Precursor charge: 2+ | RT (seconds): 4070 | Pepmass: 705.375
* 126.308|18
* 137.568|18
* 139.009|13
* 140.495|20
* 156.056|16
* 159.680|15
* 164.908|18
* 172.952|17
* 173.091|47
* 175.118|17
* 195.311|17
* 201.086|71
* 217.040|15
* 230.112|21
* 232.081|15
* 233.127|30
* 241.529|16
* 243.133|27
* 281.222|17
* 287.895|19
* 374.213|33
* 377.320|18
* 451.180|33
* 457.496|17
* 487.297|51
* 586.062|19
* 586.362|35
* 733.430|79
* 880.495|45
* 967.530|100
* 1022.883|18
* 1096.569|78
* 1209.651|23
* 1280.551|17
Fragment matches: {"y(1)": 175.118, "y(4)": 374.213, "y(5)": 487.297, "y(6)": 586.362, "y(7)": 733.430, "y(8)": 880.495, "y(9)": 967.530, "y(10)": 1096.569, "y(11)": 1209.651, "b(2)": 201.086, "a(2)": 173.091, "int EI": 243.133}
Sequence: AEIESFFVLGAAR - 0.99
Modifications: none | Molecular formula: C65H100N16O19 | Intensity explained: 60% | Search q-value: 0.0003 | Measured neutral mass: 1408.735 Da | Order not shown by the fragments: A1-E2, G10-A12

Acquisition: Sample organism: Actinia fragacea. Peptides were generated by digestion with trypsin. Instrument | Q Exactive HF.